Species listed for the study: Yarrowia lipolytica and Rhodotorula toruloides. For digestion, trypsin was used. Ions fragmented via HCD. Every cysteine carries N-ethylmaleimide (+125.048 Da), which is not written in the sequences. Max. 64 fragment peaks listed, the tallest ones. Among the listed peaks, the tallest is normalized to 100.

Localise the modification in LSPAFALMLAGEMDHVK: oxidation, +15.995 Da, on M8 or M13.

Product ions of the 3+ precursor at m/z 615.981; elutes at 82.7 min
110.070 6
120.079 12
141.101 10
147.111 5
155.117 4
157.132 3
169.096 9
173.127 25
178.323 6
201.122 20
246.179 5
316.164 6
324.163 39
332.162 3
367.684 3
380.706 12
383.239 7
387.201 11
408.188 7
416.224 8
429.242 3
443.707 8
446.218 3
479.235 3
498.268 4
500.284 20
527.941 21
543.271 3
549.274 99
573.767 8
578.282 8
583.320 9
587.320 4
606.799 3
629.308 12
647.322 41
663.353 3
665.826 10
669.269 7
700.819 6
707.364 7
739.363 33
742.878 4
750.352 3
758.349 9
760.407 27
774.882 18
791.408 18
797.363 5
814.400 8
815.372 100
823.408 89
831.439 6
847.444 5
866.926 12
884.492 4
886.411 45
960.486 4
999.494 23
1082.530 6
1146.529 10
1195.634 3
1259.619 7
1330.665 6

Supporting ion data: y7 at 815.372, y8 at 886.411 and y9 at 999.494. Fit: M8, not M13. The modified residue is M8: LSPAFALM(+15.99)LAGEMDHVK.

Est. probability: 99%
Fragment annotation: [(110.070, "imm. H"), (120.079, "imm. F"), (141.101, "int. PA-CO"), (147.111, "y1"), (169.096, "int. PA"), (173.127, "a2"), (201.122, "b2"), (246.179, "y2"), (316.164, "int. PAF"), (332.162, "int. ALM(+15.99)"), (383.239, "y3"), (387.201, "int. PAFA"), (408.188, "y7(2+)"), (443.707, "y8(2+)"), (479.235, "int. FALM(+15.99)"), (498.268, "y4"), (500.284, "int. PAFAL"), (549.274, "y15(3+)"), (573.767, "y10(2+)"), (578.282, "y16(3+)"), (587.320, "b6"), (629.308, "y5"), (647.322, "int. PAFALM(+15.99)"), (665.826, "y12(2+)"), (707.364, "y13-CH4SO(2+)"), (739.363, "y13(2+)"), (742.878, "y14-CH4SO(2+)"), (758.349, "y6"), (774.882, "y14(2+)"), (791.408, "y15-CH4SO(2+)"), (797.363, "y7-H2O"), (814.400, "y15-H2O(2+)"), (815.372, "y7"), (823.408, "y15(2+)"), (847.444, "b8"), (866.926, "y16(2+)"), (886.411, "y8"), (999.494, "y9"), (1082.530, "y10-CH4SO"), (1146.529, "y10"), (1259.619, "y11"), (1330.665, "y12")]